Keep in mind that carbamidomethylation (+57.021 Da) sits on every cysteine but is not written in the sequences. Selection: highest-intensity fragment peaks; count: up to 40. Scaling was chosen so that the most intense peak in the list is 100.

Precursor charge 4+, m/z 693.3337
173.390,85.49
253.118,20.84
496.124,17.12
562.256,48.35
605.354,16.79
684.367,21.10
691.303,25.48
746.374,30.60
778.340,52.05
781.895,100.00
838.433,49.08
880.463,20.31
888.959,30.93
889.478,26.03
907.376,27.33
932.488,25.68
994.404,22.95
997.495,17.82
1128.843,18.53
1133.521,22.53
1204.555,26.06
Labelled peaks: 781.895: b15++, 778.340: y8, 838.433: b16++, 562.256: y6, 888.959: b17++, 746.374: b14++, 907.376: y9, 691.303: y7, 994.404: y10
Putative peptide: KVYTLTDAGRGEAEALTSESQ[Deamidated]SDAGGR (prob. 0.90)
Chemical formula: C113H184N34O47
Calculated mass: 2769.3053 Da
Explained intensity: 55%
Bond coverage: 8 of 26
Protein: Transcriptional regulator YqjI (yqjI, A0A0D8FT50)
Residues: 112-138
Neutral mass: 2769.306 Da

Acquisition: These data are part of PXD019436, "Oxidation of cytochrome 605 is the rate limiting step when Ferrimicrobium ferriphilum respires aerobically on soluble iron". Source species: Ferrimicrobium acidiphilum DSM 19497. Conditions of this sample: run type: fraction series; strain: DSM 19497; material: cells; fraction: basic reverse phase fraction 05. Proteolysis was carried out with trypsin. The measurements used Orbitrap Fusion as the mass spectrometer and HCD for fragmentation.